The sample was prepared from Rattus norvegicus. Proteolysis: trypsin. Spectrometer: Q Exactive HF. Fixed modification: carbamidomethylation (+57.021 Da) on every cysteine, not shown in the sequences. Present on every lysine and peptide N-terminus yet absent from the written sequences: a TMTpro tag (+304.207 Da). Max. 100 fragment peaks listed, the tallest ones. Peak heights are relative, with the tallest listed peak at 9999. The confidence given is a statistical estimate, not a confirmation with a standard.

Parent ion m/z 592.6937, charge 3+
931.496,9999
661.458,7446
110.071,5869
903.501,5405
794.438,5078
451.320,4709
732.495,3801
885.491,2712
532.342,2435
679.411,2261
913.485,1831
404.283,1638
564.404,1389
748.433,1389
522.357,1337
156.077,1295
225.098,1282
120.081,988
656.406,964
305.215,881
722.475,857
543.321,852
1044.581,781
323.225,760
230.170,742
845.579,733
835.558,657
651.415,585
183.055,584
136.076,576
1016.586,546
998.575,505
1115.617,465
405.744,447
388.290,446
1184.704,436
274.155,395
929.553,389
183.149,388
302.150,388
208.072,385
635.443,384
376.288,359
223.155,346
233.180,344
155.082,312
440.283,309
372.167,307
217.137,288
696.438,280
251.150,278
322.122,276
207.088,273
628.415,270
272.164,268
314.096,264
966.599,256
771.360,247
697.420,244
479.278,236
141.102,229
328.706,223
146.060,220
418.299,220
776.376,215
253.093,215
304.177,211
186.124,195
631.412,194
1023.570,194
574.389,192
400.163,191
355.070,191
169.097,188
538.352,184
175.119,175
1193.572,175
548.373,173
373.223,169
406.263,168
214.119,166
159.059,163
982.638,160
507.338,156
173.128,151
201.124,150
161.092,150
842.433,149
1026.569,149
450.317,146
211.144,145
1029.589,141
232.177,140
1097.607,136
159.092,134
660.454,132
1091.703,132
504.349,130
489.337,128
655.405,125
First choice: VQFN[+0.9840]HIAPLK
Posterior probability: 99%
Not ruled out: none found
Chemical formula: C71[13C]14H136N16[15N]4O20 | Bond coverage: 9 of 9 | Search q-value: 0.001 | Protein match: Contactin associated protein 2 (Cntnap2, A0A8I6GH02) | Observed mass: 1775.059 Da | Stretches of unproven order: none
Annotation: {"451.320": "y1", "564.404": "y2", "661.458": "y3", "732.495": "y4", "845.579": "y5", "982.638": "y6", "404.283": "b1", "532.342": "b2", "679.411": "b3", "794.438": "b4", "931.496": "b5", "1044.581": "b6", "1115.617": "b7", "913.485": "b5-H2O", "1026.569": "b6-H2O", "1097.607": "b7-H2O", "376.288": "a1", "504.349": "a2", "651.415": "a3", "903.501": "a5", "1016.586": "a6", "141.102": "int AP-CO", "169.097": "int AP", "183.149": "int PL-CO", "211.144": "int PL", "223.155": "int HI-CO", "225.098": "int N[+0.9840]H-CO", "251.150": "int HI", "253.093": "int N[+0.9840]H", "400.163": "int FN[+0.9840]H", "110.071": "imm H", "120.081": "imm F", "305.215": "intact tag"}